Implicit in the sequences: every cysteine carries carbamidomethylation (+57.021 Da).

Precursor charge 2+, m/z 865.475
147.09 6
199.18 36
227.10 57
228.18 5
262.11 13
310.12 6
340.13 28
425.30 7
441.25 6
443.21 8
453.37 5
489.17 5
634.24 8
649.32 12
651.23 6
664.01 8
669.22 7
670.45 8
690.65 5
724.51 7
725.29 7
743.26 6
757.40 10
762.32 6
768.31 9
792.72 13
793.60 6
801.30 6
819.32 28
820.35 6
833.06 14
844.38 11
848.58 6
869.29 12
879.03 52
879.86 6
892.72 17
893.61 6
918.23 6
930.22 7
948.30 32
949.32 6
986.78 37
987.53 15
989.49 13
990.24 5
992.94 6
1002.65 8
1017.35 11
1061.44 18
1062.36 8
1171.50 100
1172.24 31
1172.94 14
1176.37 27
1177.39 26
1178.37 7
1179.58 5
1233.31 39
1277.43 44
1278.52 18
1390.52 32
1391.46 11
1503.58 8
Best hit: LIILTDIEGLCNDIK
P(correct): 0.98
Modified residues: only the fixed ones
Molecular formula: C76H132N18O25S
Theoretical neutral mass: 1728.9332 Da
Backbone bonds with an ion: 11 of 14
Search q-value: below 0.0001
Species: Filifactor alocis
Marked peaks:
227.10	b2
1277.43	y11
199.18	a2
948.30	y8
1390.52	y12
340.13	b3
819.32	y7
1176.37	y10
1278.52	y11 iso1
1061.44	y9
649.32	y5
1391.46	y12 iso1
1503.58	y13
1062.36	y9 iso1
425.30	a4
930.22	y8-H2O
669.22	b6
147.09	y1
743.26	y13-H2O 2+
651.23	b6-H2O
762.32	y6
801.30	y7-H2O
949.32	y8 iso1
820.35	y7 iso1
453.37	b4
489.17	y4

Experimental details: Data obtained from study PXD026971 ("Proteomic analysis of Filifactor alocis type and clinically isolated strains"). organism=Filifactor alocis. Conditions of this sample: material: cells; medium: fastidious anaerobe agar; time: 3 days; extract: tryptic digest (PreOmics iST). For digestion, trypsin was used. The instrument was Orbitrap Fusion, and the fragmentation method was HCD. MS2 resolution: low (0.5 m/z tolerance).